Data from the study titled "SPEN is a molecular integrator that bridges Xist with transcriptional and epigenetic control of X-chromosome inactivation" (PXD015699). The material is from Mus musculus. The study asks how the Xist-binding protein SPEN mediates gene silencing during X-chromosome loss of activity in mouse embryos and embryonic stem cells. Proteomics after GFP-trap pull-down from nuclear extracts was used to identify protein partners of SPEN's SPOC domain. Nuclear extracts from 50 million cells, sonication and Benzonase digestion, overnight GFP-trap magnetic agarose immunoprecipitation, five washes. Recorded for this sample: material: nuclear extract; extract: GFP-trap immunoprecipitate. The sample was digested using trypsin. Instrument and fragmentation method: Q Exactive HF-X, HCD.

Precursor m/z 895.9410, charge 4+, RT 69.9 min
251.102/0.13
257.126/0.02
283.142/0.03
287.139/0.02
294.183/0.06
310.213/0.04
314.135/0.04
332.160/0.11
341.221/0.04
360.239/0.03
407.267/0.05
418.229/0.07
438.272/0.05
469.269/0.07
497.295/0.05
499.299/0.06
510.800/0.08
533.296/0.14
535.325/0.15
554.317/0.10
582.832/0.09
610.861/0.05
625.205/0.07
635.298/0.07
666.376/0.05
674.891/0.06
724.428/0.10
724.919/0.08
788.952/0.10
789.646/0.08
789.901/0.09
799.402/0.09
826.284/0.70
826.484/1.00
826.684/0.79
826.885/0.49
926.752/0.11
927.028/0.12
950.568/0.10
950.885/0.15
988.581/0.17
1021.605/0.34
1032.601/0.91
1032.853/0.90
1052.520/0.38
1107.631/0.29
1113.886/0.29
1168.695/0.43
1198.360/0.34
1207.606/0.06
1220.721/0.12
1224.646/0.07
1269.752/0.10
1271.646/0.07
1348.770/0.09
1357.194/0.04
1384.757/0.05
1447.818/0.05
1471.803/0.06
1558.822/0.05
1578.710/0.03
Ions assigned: {"y3": 360.24, "y4": 497.30, "y9²⁺": 510.80, "y10²⁺": 554.32, "y11²⁺": 610.86, "b6-H2O": 635.30, "y12-NH3²⁺": 666.38, "y12²⁺": 674.89, "y13²⁺": 724.43, "y14²⁺": 788.95, "y10": 1107.63, "y11": 1220.72, "y21²⁺": 1271.65, "y12": 1348.77, "y13": 1447.82}
Best candidate: LEPSPESEAVEKDEDYWEVQISPELLAHGRK
Estimated confidence: 90%
Not ruled out: none found
Mods: none
Chemical formula: C158H242N40O55
Intensity explained: 12%
Bonds covered: 9 of 30
Species: Mus musculus
Neutral mass: 3579.735 Da